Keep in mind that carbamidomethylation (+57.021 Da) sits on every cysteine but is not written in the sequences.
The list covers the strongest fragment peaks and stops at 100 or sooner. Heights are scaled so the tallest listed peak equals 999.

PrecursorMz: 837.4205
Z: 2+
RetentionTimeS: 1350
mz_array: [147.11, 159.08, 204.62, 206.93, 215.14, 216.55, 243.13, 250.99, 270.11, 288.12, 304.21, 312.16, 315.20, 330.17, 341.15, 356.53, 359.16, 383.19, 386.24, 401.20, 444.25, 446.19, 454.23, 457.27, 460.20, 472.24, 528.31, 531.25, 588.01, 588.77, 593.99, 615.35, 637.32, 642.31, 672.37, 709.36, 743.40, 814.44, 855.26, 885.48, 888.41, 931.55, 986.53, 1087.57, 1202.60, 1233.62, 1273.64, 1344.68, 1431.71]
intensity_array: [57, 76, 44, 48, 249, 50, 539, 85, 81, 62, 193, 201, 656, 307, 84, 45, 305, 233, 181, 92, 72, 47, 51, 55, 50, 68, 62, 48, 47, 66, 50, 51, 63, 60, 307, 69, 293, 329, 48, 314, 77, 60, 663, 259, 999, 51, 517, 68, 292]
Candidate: IESAAN[+0.9840]TTAAAGSAAAPAK
Certainty: 99%
PTMs: deamidation on N6
Formula: C69H116N20O28
Calculated monoisotopic mass: 1672.8268 Da
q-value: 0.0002
Protein match: Hypothetical lipoprotein (H16_B2304, Q0JYT8)
Observed mass: 1672.826 Da
Stretches of unproven order: I1-E2, P17-A18
Peak identities: 147.11 -> y1 | 159.08 -> int SA | 215.14 -> a2 | 243.13 -> b2 | 270.11 -> int ESA-H2O | 288.12 -> int ESA | 312.16 -> b3-H2O | 315.20 -> y3 | 330.17 -> b3 | 359.16 -> int ESAA | 383.19 -> b4-H2O | 386.24 -> y4 | 401.20 -> b4 | 444.25 -> a5 | 454.23 -> b5-H2O | 457.27 -> y5 | 472.24 -> b5 | 528.31 -> y6 | 615.35 -> y7 | 637.32 -> y15++ | 672.37 -> y8 | 743.40 -> y9 | 814.44 -> y10 | 885.48 -> y11 | 986.53 -> y12 | 1087.57 -> y13 | 1202.60 -> y14 | 1273.64 -> y15 | 1344.68 -> y16 | 1431.71 -> y17

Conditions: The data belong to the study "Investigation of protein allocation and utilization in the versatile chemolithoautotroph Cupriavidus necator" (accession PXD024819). Species of origin: Cupriavidus necator H16. Experimental condition: strain: H16 (DSM 428); genome: GCA_000009285.2; material: whole cells; setting: chemostat steady state; medium: minimal medium, ammonium limitation (fructose carbon source); dilution rate: 0.25 per hour. Proteolysis: trypsin. Recorded with HCD fragmentation (instrument: Q Exactive HF).